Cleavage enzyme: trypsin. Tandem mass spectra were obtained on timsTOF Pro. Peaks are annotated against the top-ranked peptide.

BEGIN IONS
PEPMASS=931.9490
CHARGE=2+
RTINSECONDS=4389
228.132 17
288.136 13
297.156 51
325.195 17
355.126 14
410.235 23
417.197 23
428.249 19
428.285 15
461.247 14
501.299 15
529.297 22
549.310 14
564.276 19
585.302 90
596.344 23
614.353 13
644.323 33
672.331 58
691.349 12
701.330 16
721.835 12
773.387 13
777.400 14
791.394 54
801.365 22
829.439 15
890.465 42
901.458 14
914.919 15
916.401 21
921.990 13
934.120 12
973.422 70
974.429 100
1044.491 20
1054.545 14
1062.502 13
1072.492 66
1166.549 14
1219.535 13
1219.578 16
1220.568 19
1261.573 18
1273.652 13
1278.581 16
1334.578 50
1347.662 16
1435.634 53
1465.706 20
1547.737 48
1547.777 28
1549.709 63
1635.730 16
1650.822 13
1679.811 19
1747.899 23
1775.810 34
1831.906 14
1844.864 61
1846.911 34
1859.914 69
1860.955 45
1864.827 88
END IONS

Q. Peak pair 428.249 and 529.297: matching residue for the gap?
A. The interval measures 101.048 and matches threonine (T), residue mass 101.048.

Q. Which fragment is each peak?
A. y5 (585.302); y6 (672.331); y7 (801.365); y8 (916.401); y9 (973.422); y10 (1072.492); y12 (1334.578); y13 (1435.634); y15 (1635.730); b2 (228.132); b4 (428.249); b5 (529.297); b6 (644.323); b7 (791.394); b8 (890.465); b10 (1062.502); b12 (1278.581); b3-H2O (297.156); b4-H2O (410.235); b7-H2O (773.387); b10-H2O (1044.491); b12-NH3 (1261.573); a5 (501.299); int SLTD (417.197)

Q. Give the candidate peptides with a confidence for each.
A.
1) NLSLTDFVGDESPSPER (prob. 0.99)

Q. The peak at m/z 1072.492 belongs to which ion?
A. At m/z 1072.492: y10, corresponding to the last 10 residues (VGDESPSPER), charge 1+.